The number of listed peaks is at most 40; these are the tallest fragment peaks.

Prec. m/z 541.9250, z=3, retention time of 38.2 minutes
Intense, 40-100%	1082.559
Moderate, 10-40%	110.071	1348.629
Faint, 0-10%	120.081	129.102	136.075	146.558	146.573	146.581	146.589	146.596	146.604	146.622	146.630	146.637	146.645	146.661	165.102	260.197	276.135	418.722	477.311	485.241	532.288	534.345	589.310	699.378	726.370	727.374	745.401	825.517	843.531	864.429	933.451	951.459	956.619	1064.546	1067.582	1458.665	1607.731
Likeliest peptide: FQYDSTHGKFHGTV
Probability: 60%
Close rivals: n/a
Measured neutral mass: 1622.753 Da
Matched peaks: [(110.071, "imm(H)"), (120.081, "imm(F)"), (136.075, "imm(Y)"), (276.135, "b2"), (727.374, "y7-H2O"), (745.401, "y7"), (1348.629, "b11"), (1458.665, "y13-H2O")]

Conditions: Derived from Homo sapiens. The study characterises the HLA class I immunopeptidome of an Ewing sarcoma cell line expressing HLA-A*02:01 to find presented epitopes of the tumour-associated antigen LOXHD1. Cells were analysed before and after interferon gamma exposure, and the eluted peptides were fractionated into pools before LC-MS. Conditions of this sample: run type: fraction series; strain: SK-N-MC expressing HLA-A*02:01; material: cells; health: Ewing sarcoma; treatment: untreated; extract: HLA class I peptides (bb7.2 immunoprecipitation); fraction: 6. Protease: none. Instrument used: Orbitrap Fusion.